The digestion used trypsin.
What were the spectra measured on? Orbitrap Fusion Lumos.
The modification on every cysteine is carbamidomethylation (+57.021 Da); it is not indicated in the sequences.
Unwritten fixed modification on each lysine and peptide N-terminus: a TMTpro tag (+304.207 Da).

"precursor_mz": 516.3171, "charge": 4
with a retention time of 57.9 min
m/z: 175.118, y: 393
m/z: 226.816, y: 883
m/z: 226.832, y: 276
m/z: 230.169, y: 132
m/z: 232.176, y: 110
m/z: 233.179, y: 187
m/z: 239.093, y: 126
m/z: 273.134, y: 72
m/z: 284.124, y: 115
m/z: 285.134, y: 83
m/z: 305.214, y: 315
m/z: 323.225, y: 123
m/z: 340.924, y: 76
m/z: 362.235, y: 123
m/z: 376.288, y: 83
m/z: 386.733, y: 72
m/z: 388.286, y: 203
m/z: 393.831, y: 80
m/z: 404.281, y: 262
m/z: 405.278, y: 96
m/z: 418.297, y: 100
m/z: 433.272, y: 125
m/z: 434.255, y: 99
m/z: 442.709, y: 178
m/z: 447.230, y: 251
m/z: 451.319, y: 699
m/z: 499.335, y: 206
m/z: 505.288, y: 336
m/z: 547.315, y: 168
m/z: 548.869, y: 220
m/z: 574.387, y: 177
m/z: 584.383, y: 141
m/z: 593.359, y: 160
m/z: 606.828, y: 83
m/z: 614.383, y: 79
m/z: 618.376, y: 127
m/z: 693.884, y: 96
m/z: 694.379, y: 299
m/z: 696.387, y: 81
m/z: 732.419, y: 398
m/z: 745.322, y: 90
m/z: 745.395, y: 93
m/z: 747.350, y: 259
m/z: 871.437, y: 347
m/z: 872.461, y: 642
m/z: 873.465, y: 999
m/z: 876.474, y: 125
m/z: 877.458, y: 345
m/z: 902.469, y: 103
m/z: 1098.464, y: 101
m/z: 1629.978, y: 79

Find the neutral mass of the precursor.
By the relation M = (m/z − 1.00728) × 4, M is 2061.239 Da.

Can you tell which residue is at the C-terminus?
Lysine (K).

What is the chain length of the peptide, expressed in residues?
Peptide length = 10 residues.

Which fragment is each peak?
ion	m/z
tag ion	305.214
b1	434.255
y1	451.319
y3++	499.335
b2	505.288
y4++	548.869
y5++	584.383
b3	618.376
b4	732.419

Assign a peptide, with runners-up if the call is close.
EALNYAVNKK (confidence 99%)